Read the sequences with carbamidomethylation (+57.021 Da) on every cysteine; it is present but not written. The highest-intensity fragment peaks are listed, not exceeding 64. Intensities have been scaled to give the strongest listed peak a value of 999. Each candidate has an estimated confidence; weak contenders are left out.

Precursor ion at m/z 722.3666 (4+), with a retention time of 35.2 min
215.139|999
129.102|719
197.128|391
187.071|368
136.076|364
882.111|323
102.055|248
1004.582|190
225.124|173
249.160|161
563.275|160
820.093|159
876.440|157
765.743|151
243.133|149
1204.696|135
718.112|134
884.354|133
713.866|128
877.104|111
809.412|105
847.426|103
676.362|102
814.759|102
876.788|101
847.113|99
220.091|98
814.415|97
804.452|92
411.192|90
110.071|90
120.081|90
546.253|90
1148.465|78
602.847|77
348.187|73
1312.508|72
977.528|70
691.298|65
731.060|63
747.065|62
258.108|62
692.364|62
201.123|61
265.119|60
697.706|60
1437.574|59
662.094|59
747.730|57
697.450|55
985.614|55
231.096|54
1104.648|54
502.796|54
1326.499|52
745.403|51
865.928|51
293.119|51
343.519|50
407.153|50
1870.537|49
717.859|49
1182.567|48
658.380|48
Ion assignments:
- y2, 220.091
- y3, 348.187
- y5, 563.275
- y6, 676.362
- y7, 804.452
- y9, 1004.582
- y9++, 502.796
- y11, 1204.696
- y11++, 602.847
- y17++, 977.528
- y18+++, 697.706
- y20+++, 765.743
- y21+++, 820.093
- y23+++, 882.111
- b2, 243.133
- y5-NH3, 546.253
- y12-NH3++, 658.380
- b2-H2O, 225.124
- b4-H2O, 411.192
- b12-H2O, 1437.574
- a1, 102.055
- a2, 215.139
- parent-H2O++++, 717.859
- parent-NH3++++, 718.112
- internal GE, 187.071
- internal TV, 201.123
- internal TE, 231.096
- internal YT, 265.119
- internal GEYG, 407.153
- H immonium, 110.071
- F immonium, 120.081
- Y immonium, 136.076
Candidate: ELGEYGFHEYTEVKTVTVKISQKNS (99%)
Calculated monoisotopic mass: 2885.4447 Da
Matched intensity: 58%
From protein: Aldehyde dehydrogenase 1A1 (ALDH1A1, P00352)
Position in protein: 477-501
Species: Homo sapiens
Stretches of unproven order: E1-L2, G3-E4, G6-F7, E9-K14, T15-V16, T17-V18, S21-Q22, N24-S25

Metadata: The specimen is from Homo sapiens. Acquired with HCD fragmentation.